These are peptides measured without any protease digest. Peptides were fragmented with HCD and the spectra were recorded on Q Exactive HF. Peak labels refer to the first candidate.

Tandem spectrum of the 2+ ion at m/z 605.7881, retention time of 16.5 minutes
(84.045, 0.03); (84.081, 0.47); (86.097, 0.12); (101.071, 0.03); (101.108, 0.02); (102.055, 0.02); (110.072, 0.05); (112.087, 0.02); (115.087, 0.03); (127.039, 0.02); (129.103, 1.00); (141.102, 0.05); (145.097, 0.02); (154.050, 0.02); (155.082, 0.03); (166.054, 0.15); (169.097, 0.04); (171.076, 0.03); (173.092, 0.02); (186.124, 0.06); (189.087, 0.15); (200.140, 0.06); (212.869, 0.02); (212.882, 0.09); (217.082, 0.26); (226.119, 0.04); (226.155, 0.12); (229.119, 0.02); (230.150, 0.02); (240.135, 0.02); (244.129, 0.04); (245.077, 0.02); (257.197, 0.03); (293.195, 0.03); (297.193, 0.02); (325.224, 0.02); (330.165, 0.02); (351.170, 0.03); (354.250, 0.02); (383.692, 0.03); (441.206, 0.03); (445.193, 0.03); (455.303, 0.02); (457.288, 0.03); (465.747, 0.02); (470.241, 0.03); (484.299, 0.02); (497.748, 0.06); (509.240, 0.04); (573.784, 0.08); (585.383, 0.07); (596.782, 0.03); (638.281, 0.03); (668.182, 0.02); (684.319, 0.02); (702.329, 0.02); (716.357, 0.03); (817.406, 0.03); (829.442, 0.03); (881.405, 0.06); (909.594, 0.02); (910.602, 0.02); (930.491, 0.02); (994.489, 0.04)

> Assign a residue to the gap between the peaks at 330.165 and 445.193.
The gap amounts to 115.028; the matching residue is aspartate (D) at residue mass 115.027.

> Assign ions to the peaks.
ion	m/z
y1 +M(+15.99)	166.054
y3 +GK	351.170
y5 +GT	509.240
y6 +E	638.281
y7++ +K	383.692
y8 +D	881.405
y8++	441.206
y9 +I	994.489
y9++	497.748
b2 +SE	217.082
b3 +I	330.165
b4 +D	445.193
b6 +KE	702.329
y2-CH4SO	230.150
y8-CH4SO	817.406
y9-CH4SO	930.491
y9-CH4SO++	465.747
b6-H2O	684.319
a2	189.087
precursor-CH4SO++	573.784
precursor-H2O++	596.782
E-H2O immonium	84.045
K-NH3 immonium	84.081
L/I immonium	86.097
K immonium	101.108
E immonium	102.055

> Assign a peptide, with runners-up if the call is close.
SEIDKEGTGKM(+15.99) (near certain)

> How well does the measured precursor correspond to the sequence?
The m/z should be 605.7846 in theory, so the error is +5.7 ppm.

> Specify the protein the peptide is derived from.
Centrin-2 (CETN2, P41208), residues 74 to 84.

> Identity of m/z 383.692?
The annotation at m/z 383.692 is y7++, which stands for the last 7 residues (KEGTGKM), charge 2+.

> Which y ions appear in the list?
y1, y3, y5, y6, y7, y8 and y9.